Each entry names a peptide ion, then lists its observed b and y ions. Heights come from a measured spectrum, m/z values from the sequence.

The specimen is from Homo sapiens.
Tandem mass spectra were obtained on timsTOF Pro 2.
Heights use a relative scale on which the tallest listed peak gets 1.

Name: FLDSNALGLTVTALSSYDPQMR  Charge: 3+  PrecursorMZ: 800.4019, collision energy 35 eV
peak 261.160 0.323 = b2
peak 492.216 0.323 = y8(2+)
peak 531.271 0.294 = y4
peak 548.758 1.000 = y9(2+)
peak 646.298 0.355 = y5
peak 648.299 0.374 = b6
peak 761.383 0.182 = b7
peak 809.361 0.332 = y6
peak 818.404 0.238 = b8
peak 896.393 0.257 = y7
peak 931.488 0.126 = b9
peak 983.425 0.318 = y8
peak 1032.536 0.201 = b10
peak 1096.509 0.252 = y9
peak 1167.546 0.252 = y10

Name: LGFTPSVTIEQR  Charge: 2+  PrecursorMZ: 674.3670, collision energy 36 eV
peak 303.178 0.569 = y2
peak 318.181 0.350 = b3
peak 419.229 0.667 = b4
peak 516.282 0.829 = b5
peak 646.352 0.895 = y5
peak 745.420 0.342 = y6
peak 832.452 0.317 = y7
peak 929.505 1.000 = y8
peak 1030.553 0.846 = y9

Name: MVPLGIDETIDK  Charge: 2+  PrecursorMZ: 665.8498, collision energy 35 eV
peak 262.140 1.000 = y2
peak 375.224 0.082 = y3
peak 476.271 0.435 = y4
peak 605.314 0.075 = y5
peak 720.341 0.428 = y6
peak 833.425 0.279 = y7
peak 890.447 0.667 = y8
peak 1003.531 0.292 = y9
peak 1100.583 0.326 = y10

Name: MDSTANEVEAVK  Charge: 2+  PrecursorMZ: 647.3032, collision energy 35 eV
peak 246.181 0.132 = y2
peak 247.075 0.160 = b2
peak 317.218 0.292 = y3
peak 334.107 0.178 = b3
peak 435.154 0.036 = b4
peak 446.261 0.301 = y4
peak 506.192 0.101 = b5
peak 545.329 0.227 = y5
peak 620.234 0.054 = b6
peak 674.372 0.450 = y6
peak 749.277 0.169 = b7
peak 788.415 0.982 = y7
peak 848.345 0.038 = b8
peak 859.452 1.000 = y8
peak 960.500 0.404 = y9
peak 977.388 0.050 = b9
peak 1047.532 0.541 = y10
peak 1048.425 0.090 = b10
peak 1147.494 0.022 = b11
peak 1162.559 0.431 = y11